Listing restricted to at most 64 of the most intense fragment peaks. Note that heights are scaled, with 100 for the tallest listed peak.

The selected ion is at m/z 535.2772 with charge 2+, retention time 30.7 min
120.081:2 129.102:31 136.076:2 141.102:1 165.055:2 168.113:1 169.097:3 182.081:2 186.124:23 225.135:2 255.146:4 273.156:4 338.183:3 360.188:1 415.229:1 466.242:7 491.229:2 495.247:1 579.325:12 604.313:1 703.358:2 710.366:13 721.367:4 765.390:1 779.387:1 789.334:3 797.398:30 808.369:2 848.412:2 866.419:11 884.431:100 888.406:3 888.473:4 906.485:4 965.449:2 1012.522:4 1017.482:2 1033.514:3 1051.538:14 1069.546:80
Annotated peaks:
  884.431 y7
  1069.546 prec
  797.398 y6
  186.124 b2
  710.366 y5
  579.325 y4
  866.419 y7-H2O
  466.242 y3
  888.473 b8
  255.146 b3-H2O
  1012.522 y8
  273.156 b3
  169.097 b2-NH3
  338.183 y2
  136.076 immonium Y
  182.081 y1
  491.229 b5
  779.387 y6-H2O
  360.188 b4
  604.313 b6
  168.113 b2-H2O
Interpretation: GKSSMIQRY
How sure: confident, 99%
Modifications: none; Formula: C45H76N14O14S; Calculated monoisotopic mass: 1068.5386 Da; Explained intensity: 79%; Bonds covered: 8 of 8; From protein: Ras-related protein Rab-23 (RAB23, Q9ULC3); Measured neutral mass: 1068.540 Da; Residues the ladder does not order: none

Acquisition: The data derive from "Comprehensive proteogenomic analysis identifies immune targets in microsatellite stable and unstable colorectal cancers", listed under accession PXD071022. Origin (species): Homo sapiens. Recorded for this sample: material: primary tumor tissue (colon); clinical group: colorectal adenocarcinoma; extract: HLA class I peptides (W6/32 immunoprecipitation). Protease digestion: not performed. Instrument for these spectra: Orbitrap Ascend.